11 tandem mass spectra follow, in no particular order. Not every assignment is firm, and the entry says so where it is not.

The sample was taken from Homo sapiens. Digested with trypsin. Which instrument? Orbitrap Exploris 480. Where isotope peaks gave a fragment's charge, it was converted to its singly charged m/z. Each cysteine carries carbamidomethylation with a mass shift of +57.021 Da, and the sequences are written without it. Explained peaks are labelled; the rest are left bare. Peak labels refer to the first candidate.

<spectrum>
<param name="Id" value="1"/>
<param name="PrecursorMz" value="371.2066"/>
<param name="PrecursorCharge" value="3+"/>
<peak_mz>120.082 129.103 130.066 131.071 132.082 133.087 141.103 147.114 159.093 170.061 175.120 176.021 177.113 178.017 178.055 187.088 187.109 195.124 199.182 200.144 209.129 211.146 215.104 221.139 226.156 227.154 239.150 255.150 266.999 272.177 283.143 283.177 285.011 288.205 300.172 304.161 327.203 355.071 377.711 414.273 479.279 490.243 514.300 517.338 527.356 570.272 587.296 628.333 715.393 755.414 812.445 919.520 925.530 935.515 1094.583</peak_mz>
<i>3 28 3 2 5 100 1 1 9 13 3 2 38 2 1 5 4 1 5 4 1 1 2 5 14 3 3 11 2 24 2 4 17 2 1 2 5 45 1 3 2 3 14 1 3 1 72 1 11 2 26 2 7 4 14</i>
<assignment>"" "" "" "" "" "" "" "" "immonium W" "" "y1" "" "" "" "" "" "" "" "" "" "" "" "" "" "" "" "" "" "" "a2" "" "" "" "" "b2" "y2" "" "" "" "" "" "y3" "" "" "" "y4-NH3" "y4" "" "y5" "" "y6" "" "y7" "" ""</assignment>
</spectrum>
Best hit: WIPKPWER
Match probability: 0.99
Mods: none
Elemental formula: C55H78N14O11
Calculated monoisotopic mass: 1110.5974 Da
Precursor mass error: +0.5 ppm
Cleavages seen: 7 of 7
Order not fixed by the main ion series: none

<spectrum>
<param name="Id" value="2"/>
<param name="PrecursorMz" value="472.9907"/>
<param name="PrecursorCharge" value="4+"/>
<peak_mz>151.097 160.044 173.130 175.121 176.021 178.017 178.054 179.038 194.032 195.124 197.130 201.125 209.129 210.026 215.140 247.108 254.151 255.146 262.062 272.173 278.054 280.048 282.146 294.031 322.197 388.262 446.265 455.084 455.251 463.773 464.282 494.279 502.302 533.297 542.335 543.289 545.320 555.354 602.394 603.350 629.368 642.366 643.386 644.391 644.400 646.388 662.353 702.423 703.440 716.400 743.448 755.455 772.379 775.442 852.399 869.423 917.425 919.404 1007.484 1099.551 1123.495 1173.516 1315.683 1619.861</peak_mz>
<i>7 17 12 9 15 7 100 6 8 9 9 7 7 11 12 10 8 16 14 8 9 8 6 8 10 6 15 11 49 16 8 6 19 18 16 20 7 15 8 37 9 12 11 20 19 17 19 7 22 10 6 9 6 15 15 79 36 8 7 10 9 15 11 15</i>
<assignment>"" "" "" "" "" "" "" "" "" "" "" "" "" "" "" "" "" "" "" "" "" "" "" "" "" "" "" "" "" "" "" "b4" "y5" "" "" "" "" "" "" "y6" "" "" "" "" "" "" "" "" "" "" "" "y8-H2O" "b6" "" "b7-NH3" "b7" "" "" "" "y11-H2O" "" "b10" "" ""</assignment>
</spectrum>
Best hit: KDIHFMPCSGLTGANLK
Match probability: 0.60
Alternatives: KDIHFMPCSGLTGANIK (confidence 0.30)
I/L variants: identical fragment masses.

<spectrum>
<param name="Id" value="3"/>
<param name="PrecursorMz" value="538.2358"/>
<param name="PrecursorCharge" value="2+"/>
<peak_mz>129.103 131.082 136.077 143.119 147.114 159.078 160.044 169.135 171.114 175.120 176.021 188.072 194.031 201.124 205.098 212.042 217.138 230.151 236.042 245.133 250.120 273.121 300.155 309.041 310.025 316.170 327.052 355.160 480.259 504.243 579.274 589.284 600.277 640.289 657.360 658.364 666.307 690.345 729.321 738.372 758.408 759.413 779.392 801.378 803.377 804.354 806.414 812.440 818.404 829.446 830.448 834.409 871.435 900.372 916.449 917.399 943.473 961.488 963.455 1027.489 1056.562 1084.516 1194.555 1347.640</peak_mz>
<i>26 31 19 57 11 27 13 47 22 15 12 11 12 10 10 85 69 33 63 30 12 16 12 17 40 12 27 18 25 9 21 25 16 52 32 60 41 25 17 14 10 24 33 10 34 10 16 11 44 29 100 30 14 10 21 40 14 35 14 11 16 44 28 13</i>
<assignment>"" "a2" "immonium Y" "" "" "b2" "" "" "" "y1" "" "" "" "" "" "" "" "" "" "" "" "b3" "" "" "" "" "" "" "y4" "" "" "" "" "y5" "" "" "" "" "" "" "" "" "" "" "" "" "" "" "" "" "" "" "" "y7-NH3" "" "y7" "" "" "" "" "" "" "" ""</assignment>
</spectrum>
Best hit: SANYCFASR
Match probability: 0.90
Mods: only the fixed ones
Elemental formula: C45H66N14O15S
Calculated monoisotopic mass: 1074.4553 Da
Precursor mass error: +1.6 ppm
Cleavages seen: 5 of 8
Order not fixed by the main ion series: S1-A2, F6-S8

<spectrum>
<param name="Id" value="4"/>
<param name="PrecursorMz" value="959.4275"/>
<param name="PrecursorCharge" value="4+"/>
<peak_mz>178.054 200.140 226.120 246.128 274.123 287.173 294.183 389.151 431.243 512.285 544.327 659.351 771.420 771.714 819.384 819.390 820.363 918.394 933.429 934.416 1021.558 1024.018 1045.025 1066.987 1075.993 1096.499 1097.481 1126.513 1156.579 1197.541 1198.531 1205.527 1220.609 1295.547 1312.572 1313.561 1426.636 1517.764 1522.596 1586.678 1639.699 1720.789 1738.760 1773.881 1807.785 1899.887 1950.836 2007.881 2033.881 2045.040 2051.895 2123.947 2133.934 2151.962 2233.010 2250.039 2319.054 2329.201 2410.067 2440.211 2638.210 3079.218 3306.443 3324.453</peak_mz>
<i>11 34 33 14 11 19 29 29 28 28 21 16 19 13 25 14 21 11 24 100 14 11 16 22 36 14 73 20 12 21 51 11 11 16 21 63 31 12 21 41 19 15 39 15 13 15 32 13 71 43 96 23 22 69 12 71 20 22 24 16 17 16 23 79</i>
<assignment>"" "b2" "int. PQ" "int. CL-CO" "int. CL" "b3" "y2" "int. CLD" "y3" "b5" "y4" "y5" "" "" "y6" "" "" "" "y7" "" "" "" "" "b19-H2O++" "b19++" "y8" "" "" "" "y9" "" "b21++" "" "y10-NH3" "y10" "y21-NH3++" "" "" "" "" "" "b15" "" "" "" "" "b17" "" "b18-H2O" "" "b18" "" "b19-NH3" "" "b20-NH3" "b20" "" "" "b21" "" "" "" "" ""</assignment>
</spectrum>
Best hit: AKSPQPPVEEEDEHFDDTVVCLDTYNCDLHFK
Match probability: 0.99
Mods: only the fixed ones
Elemental formula: C166H244N42O59S2
Calculated monoisotopic mass: 3833.6825 Da
Precursor mass error: -0.4 ppm
Cleavages seen: 18 of 31
Order not fixed by the main ion series: A1-K2, P4-Q5, P6-F15, F31-K32

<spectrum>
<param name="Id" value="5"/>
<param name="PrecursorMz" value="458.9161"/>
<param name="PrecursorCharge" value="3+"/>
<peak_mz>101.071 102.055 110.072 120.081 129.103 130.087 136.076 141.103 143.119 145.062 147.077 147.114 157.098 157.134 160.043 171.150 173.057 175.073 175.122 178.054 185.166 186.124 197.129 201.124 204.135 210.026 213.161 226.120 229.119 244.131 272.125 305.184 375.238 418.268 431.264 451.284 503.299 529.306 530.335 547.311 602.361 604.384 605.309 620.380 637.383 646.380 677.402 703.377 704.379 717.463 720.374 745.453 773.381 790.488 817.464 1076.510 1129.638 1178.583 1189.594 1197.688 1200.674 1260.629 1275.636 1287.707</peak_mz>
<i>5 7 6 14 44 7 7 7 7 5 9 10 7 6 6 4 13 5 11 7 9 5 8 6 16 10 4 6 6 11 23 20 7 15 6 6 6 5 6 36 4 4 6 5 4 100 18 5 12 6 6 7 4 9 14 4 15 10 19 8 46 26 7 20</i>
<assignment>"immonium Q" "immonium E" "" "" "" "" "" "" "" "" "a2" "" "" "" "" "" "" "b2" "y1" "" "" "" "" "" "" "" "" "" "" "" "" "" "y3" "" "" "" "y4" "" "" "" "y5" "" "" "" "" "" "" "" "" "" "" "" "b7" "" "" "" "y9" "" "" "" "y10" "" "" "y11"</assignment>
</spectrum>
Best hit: SSALREEVQSLR
Match probability: 0.99
Mods: none
Elemental formula: C56H99N19O21
Calculated monoisotopic mass: 1373.7263 Da
Precursor mass error: +0.1 ppm
Cleavages seen: 7 of 11
Order not fixed by the main ion series: L4-E7, S10-L11

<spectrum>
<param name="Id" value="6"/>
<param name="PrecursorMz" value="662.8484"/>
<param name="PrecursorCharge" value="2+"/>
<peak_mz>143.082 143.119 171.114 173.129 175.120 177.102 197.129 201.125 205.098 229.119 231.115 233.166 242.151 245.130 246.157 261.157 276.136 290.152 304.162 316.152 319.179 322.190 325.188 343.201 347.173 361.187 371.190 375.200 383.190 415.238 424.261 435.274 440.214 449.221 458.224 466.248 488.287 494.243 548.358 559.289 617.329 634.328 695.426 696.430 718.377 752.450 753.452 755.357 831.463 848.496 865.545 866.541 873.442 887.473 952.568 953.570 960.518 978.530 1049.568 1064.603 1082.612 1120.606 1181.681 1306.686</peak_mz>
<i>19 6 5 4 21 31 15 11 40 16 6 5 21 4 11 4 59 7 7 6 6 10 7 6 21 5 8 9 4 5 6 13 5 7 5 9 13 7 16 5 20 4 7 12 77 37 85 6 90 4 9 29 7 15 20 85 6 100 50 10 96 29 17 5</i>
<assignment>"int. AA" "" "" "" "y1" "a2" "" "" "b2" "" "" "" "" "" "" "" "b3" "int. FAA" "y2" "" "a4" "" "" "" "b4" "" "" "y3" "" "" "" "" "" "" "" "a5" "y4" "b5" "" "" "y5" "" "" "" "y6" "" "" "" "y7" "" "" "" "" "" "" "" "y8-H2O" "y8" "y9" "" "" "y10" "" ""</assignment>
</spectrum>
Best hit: GFAAFLTELAER
Match probability: 0.99
Mods: none
Elemental formula: C61H93N15O18
Calculated monoisotopic mass: 1323.6823 Da
Precursor mass error: -0.0 ppm
Cleavages seen: 10 of 11
Order not fixed by the main ion series: G1-F2

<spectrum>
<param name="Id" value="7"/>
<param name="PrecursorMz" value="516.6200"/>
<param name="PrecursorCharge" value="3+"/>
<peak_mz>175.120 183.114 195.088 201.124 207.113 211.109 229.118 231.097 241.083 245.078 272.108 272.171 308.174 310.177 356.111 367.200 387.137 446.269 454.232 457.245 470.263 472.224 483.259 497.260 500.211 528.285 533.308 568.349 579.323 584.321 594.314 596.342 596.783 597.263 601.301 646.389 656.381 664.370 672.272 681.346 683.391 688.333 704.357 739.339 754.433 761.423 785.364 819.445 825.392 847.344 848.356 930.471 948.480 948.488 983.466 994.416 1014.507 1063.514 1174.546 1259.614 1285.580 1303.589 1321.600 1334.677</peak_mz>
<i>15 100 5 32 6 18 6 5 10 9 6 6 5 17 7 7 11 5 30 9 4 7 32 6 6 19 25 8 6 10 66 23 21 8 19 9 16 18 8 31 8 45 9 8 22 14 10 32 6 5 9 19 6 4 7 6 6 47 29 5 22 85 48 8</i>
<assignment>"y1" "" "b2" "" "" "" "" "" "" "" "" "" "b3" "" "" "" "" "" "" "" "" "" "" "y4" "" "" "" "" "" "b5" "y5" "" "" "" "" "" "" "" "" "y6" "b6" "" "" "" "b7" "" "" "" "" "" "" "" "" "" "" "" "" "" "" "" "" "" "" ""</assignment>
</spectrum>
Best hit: GHLLYVALSPGQHR
Match probability: 0.99
Mods: none
Elemental formula: C70H110N22O18
Calculated monoisotopic mass: 1546.8368 Da
Precursor mass error: +0.9 ppm
Cleavages seen: 9 of 13
Order not fixed by the main ion series: G1-H2, L4-Y5, G11-H13

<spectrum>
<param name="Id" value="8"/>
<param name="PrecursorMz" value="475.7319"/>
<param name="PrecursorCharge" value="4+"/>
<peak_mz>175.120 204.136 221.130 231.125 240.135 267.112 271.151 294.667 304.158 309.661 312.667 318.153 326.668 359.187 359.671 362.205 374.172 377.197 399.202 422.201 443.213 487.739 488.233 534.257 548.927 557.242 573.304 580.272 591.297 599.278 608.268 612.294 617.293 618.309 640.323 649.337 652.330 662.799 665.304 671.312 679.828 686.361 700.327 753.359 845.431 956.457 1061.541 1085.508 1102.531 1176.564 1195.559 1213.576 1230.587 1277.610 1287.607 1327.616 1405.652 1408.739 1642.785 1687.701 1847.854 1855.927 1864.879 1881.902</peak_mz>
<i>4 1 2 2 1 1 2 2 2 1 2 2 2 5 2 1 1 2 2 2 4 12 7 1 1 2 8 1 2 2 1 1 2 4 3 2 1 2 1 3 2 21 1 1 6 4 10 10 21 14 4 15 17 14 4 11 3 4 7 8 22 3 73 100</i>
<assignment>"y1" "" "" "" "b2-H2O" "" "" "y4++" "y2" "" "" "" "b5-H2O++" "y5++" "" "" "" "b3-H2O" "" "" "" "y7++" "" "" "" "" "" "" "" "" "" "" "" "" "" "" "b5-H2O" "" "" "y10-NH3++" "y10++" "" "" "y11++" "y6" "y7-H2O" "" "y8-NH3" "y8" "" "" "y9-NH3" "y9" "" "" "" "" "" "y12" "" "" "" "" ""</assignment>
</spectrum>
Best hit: EKHFQQQEQERQER
Match probability: 0.99
Mods: none
Elemental formula: C78H122N28O28
Calculated monoisotopic mass: 1898.8983 Da
Precursor mass error: +0.1 ppm
Cleavages seen: 11 of 13
Order not fixed by the main ion series: E1-K2, R11-Q12

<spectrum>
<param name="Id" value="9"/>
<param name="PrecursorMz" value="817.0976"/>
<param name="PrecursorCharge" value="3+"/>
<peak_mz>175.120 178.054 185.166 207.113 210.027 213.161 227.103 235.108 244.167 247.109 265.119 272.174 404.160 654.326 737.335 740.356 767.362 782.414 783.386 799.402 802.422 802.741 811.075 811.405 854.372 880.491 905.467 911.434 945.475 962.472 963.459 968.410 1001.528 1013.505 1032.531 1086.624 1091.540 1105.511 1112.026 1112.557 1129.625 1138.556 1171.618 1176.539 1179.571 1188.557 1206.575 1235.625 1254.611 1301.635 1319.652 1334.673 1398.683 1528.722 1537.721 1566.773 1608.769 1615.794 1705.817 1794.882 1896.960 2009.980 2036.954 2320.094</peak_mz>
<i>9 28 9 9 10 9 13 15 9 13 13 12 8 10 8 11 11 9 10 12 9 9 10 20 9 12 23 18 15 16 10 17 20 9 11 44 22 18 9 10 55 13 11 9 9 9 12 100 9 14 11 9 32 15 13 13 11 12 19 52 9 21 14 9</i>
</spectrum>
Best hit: unassigned

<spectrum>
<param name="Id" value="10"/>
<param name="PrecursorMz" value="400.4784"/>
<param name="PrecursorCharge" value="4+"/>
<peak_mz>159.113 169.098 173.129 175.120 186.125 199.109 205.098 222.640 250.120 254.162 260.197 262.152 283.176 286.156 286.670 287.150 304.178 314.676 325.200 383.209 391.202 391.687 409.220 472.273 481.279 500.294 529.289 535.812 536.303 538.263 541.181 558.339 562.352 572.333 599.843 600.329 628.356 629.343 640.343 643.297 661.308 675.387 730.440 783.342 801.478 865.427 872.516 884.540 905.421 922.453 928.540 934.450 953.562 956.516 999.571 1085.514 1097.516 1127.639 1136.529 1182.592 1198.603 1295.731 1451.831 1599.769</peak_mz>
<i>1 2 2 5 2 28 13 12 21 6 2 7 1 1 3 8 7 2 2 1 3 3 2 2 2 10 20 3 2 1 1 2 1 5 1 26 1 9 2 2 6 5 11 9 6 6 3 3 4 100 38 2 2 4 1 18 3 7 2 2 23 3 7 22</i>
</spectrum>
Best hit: none found

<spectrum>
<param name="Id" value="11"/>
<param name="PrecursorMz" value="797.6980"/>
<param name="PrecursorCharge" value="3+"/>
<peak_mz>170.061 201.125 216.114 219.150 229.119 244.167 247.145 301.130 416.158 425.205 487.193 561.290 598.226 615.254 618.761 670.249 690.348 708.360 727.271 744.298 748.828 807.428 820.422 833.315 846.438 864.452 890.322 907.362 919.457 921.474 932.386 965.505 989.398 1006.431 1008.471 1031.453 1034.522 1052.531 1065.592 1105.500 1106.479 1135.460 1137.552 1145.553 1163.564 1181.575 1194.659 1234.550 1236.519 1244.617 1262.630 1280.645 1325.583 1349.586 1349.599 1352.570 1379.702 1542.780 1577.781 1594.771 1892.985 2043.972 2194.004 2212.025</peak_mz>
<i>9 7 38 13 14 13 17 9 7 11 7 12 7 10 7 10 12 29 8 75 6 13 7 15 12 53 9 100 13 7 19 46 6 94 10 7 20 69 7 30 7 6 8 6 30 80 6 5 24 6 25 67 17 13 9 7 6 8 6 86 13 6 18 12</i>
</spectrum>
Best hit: no peptide assigned